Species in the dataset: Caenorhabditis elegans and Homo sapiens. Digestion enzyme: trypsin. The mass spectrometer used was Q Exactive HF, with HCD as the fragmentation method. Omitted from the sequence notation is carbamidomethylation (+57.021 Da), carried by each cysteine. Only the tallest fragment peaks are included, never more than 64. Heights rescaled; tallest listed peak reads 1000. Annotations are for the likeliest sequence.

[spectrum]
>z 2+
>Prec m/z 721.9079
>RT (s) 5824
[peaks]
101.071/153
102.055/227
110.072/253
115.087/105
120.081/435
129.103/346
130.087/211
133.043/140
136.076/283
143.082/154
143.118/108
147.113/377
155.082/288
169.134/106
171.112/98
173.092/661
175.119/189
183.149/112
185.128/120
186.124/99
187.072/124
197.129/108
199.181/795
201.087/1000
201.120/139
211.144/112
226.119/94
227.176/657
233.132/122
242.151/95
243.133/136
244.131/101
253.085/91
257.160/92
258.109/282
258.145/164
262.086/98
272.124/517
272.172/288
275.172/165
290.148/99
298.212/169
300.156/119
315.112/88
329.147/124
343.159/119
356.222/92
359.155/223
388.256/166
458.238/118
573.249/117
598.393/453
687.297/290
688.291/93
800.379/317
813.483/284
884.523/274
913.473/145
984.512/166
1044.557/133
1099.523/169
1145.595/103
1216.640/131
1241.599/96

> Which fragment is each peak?
147.113  y1 +K
275.172  y2 +Q
388.256  y3 +L
598.393  y5 +PL
813.483  y8 +GSA
884.523  y9 +A
1044.557  y10 +C
1145.595  y11 +T
1216.640  y12 +A
227.176  b2 +LL
298.212  b3 +A
129.103  y1-H2O
130.087  y1-NH3
257.160  y2-H2O
258.145  y2-NH3
199.181  a2
101.071  Q immonium
133.043  C(cam) immonium

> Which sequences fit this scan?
{"LLATCAGSAPLLQK": "99%"}

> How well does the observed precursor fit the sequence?
Taking 721.9054 as the calculated m/z, the error equals +3.4 ppm.

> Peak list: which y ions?
y1, y2, y3, y5, y8, y9, y10, y11 and y12.

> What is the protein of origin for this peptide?
Probable coatomer subunit beta' (copb-2, Q20168, Caenorhabditis elegans), residues 700 to 713.